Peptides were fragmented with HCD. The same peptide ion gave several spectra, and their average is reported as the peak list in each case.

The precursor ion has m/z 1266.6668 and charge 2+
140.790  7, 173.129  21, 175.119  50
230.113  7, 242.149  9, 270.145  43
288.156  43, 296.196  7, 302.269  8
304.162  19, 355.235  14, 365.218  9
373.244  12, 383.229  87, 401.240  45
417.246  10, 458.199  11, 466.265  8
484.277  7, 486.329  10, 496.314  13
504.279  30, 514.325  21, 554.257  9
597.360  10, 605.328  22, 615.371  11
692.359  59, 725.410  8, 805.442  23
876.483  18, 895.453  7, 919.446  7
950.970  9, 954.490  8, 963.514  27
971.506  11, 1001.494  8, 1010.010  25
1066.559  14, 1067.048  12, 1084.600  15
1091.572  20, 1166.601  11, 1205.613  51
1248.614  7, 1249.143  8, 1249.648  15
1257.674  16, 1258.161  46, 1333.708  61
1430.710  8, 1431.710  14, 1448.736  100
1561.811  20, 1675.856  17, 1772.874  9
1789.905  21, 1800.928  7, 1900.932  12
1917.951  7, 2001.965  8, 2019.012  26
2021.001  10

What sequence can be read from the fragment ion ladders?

Precursor (2+) at m/z 1266.6668: neutral mass 2531.319 Da.

y ladder from the C-terminus, baseline water + proton = 19.018:
y1 175.119: +156.101 = R
y2 304.162: +129.043 = E
y3 417.246: +113.084 = L/I
y4 504.279: +87.033 = S
y5 605.328: +101.049 = T
y6 692.359: +87.031 = S
y7 805.442: +113.083 = L/I
y8 876.483: +71.041 = A
y9 963.514: +87.031 = S
y10 1091.572: +128.058 = Q
y11 1205.613: +114.041 = N
y12 1333.708: +128.095 = K
y13 1448.736: +115.028 = maybe D
y14 1561.811: +113.075 = L/I
y15 1675.856: +114.045 = N
y16 1789.905: +114.049 = N
y17 1917.951: +128.046 = Q
y18 2019.012: +101.061 = T
Difference between MH+ and the last y ion: 513.31 = a stretch that the mass alone does not identify

b ladder from the N-terminus, baseline proton = 1.007:
b(n) 288.156: +287.149 = a mass that would fit M + R
b(n) 401.240: +113.084 = L/I
b(n) 514.325: +113.085 = L/I
b(n) 615.371: +101.046 = T
b(n) 1084.600: +469.229 = a stretch that the mass alone does not identify

Together the steps give [287.149]LLTQNNL[115.028]KNQSALSTSLER, with each open stretch written as its mass. Mass does not tell L from I, so L stands for either.

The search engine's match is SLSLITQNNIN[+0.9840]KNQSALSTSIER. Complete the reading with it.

Gap 287.149 -> SLS (287.148)
Gap 115.028 -> N[+0.9840] (115.027)
Peptide mass: 2531.319 Da (calculated).

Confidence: secure
Peak labels: a2 (173.129), y1 (175.119), int. TQ (230.113), b3-H2O (270.145), b3 (288.156), y2 (304.162), a4 (373.244), b4-H2O (383.229), b4 (401.240), y3 (417.246), int. TQNN (458.199), a5 (486.329), b5-H2O (496.314), y4 (504.279), b5 (514.325), b6-H2O (597.360), y5 (605.328), b6 (615.371), y6 (692.359), y7 (805.442), y8 (876.483), y16^2 (895.453), y17-NH3^2 (950.970), b9-NH3 (954.490), y9 (963.514), y18-NH3^2 (1001.494), y18^2 (1010.010), y19^2 (1066.559), y19^2+i (1067.048), b10 (1084.600), y10 (1091.572), y21^2 (1166.601), y11 (1205.613), precursor-H2O^2 (1257.674), precursor-NH3^2 (1258.161), y12 (1333.708), y13-NH3 (1431.710), y13 (1448.736), y14 (1561.811), y15 (1675.856), y16-NH3 (1772.874), y16 (1789.905), y17-NH3 (1900.932), y17 (1917.951), y18 (2019.012)